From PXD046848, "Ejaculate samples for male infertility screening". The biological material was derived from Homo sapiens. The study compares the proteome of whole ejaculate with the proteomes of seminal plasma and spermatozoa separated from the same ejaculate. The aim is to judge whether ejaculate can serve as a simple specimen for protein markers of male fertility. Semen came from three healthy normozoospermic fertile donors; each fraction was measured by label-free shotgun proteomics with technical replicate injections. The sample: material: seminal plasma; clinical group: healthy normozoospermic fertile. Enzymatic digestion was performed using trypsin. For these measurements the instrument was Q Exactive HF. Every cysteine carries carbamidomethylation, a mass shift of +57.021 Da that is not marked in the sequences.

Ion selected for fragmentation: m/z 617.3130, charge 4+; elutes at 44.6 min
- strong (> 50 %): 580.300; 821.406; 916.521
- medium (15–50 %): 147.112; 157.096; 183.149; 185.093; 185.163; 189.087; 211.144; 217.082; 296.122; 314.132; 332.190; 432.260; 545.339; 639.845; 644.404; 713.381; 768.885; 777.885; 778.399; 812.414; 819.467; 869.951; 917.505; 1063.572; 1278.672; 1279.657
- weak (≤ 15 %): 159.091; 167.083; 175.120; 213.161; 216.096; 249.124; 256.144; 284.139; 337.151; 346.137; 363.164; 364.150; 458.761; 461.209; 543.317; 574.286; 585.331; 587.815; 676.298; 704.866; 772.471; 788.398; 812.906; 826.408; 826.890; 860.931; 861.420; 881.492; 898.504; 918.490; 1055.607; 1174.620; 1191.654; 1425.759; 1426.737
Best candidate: IVGGWECEKHSQPWQVLVASR
Conf.: fairly high, 90%
Modified residues: only the fixed ones
Molecular formula: C110H168N32O31S
Theoretical neutral mass: 2465.2274 Da
Precursor error: -1.8 ppm
Share of listed intensity explained: 13%
Bond coverage: 7 of 20
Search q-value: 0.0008
Source protein: Prostate-specific antigen (KLK3, P07288)
Location: 25-45
Organism: Homo sapiens
Precursor neutral mass: 2465.223 Da
Order not shown by the fragments: I1-V2, G3-Q12, P13-W14, V18-S20
Ions assigned: y1 175.120; y4 432.260; y5 545.339; y6 644.404; y7 772.471; y9 1055.607; b2 213.161; a2 185.163; imm(W) 159.091